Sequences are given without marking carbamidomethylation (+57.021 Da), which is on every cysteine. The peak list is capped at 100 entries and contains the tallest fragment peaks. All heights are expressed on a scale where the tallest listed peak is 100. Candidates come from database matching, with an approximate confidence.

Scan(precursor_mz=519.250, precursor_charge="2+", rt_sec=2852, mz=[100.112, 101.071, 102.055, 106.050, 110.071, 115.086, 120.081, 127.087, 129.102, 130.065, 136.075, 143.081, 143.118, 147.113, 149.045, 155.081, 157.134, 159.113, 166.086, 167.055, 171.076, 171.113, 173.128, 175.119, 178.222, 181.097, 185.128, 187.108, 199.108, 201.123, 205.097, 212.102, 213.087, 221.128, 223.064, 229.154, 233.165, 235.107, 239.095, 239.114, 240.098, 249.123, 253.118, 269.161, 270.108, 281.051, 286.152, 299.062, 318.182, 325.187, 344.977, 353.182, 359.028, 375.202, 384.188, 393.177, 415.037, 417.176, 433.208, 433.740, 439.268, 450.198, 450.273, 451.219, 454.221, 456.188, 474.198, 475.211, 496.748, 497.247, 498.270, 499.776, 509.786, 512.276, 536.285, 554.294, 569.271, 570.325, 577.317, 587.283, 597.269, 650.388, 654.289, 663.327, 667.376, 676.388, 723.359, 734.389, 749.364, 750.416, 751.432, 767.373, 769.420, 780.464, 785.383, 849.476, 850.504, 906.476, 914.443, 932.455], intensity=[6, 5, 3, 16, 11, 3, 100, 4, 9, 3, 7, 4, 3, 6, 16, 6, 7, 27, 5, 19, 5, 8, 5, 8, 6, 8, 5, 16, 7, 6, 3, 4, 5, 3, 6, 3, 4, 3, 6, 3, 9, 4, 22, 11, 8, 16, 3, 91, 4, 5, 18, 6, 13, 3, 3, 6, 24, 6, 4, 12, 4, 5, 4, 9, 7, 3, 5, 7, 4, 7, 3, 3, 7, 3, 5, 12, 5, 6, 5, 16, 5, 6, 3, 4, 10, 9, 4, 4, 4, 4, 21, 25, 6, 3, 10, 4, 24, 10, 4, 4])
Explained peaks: 106.050 = y1 +S; 253.118 = y2 +F; 451.219 = y4 +PT; 171.113 = b2 +IG; 318.182 = b3 +F; 375.202 = b4 +G; 587.283 = b6 +PD; 785.383 = b8 +PT; 932.455 = b9 +F; 235.107 = y2-H2O; 433.208 = y4-H2O; 569.271 = b6-H2O; 767.373 = b8-H2O; 914.443 = b9-H2O; 143.118 = a2; 270.108 = int. GPD; 417.176 = int. FGPD; 120.081 = F immonium
Proposed peptides:
- IGFGPDPTFS	99%
Modifications: none; Formula: C49H68N10O15; Monoisotopic mass: 1036.4866 Da; Intensity explained: 27%; Backbone bonds with an ion: 6 of 9; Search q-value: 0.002; Protein: Latent-transforming growth factor beta-binding protein 1 (LTBP1, Q14766); Organism: Homo sapiens

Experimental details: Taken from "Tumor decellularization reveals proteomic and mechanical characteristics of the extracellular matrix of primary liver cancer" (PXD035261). The sample is from Homo sapiens. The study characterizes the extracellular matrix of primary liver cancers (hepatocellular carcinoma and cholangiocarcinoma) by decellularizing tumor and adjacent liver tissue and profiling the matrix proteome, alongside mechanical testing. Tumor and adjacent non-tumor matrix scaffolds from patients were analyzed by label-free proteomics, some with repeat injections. The protease used was trypsin. Fragmentation: HCD; instrument: Orbitrap Fusion Lumos.